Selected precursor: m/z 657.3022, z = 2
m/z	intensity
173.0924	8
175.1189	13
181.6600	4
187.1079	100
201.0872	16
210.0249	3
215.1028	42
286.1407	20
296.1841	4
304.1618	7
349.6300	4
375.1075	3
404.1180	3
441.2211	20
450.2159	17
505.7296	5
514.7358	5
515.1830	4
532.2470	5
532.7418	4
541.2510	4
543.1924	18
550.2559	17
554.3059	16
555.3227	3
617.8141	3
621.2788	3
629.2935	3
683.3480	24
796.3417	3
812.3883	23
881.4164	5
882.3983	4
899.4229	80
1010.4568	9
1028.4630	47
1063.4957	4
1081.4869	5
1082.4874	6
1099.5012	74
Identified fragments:
| m/z | ion |
|---|---|
| 175.1189 | y1 |
| 304.1618 | y2 |
| 441.2211 | y3 |
| 554.3059 | y4 |
| 683.3480 | y5 |
| 812.3883 | y6 |
| 899.4229 | y7 |
| 450.2159 | y7++ |
| 1028.4630 | y8 |
| 514.7358 | y8++ |
| 1099.5012 | y9 |
| 550.2559 | y9++ |
| 215.1028 | b2 |
| 286.1407 | b3 |
| 505.7296 | b9++ |
| 881.4164 | y7-H2O |
| 882.3983 | y7-NH3 |
| 1081.4869 | y9-H2O |
| 541.2510 | y9-H2O++ |
| 187.1079 | a2 |
| 173.0924 | int. AE-CO |
| 201.0872 | int. AE |
Assignment: DVAESEELHER
Estimated confidence: 0.99
Other candidates: nothing close
Modified residues: none
Molecular formula: C53H84N16O23
Theoretical neutral mass: 1312.5895 Da
Precursor error: +0.2 ppm
Protein's organism: Mycobacterium tuberculosis
Observed mass: 1312.590 Da

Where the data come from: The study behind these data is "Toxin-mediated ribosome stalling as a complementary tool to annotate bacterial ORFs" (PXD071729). The material is from Mycobacterium tuberculosis H37Rv. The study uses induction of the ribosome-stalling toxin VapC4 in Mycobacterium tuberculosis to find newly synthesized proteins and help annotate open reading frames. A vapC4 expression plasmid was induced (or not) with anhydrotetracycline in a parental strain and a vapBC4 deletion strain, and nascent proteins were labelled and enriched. The proteins underwent trypsin digestion. The peptides were measured on Orbitrap Eclipse.